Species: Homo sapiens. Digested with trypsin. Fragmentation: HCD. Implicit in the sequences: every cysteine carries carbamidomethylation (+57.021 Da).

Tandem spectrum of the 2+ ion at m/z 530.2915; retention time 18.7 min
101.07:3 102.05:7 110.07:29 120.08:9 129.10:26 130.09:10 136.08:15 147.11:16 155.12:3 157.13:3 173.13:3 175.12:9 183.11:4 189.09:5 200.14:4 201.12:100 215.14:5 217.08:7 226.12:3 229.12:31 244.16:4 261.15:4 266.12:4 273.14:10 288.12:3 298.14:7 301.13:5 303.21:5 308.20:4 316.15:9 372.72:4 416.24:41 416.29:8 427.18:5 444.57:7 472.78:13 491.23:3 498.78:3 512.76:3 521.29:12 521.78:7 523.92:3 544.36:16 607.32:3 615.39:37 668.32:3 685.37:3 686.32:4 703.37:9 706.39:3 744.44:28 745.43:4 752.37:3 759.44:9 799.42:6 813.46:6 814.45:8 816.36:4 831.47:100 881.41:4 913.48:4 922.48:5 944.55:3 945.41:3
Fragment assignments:
y1	147.11
y2	303.21
y3	416.29
y4	544.36
y5	615.39
y5++	308.20
y6	744.44
y6++	372.72
y7	831.47
y7++	416.24
y8	944.55
y8++	472.78
b2	229.12
b3	316.15
b8	913.48
y1-H2O	129.10
y1-NH3	130.09
y7-H2O	813.46
y7-NH3	814.45
b3-H2O	298.14
b4-H2O	427.18
a2	201.12
parent-H2O++	521.29
parent-NH3++	521.78
int. SE-CO	189.09
int. SE	217.08
int. SEA	288.12
imm(Q)	101.07
imm(E)	102.05
Sequence: N[Deamidated]LSEAQLRK - very high, 99%
Calculated monoisotopic mass: 1058.5720 Da | Explained intensity: 73% | Measured neutral mass: 1058.568 Da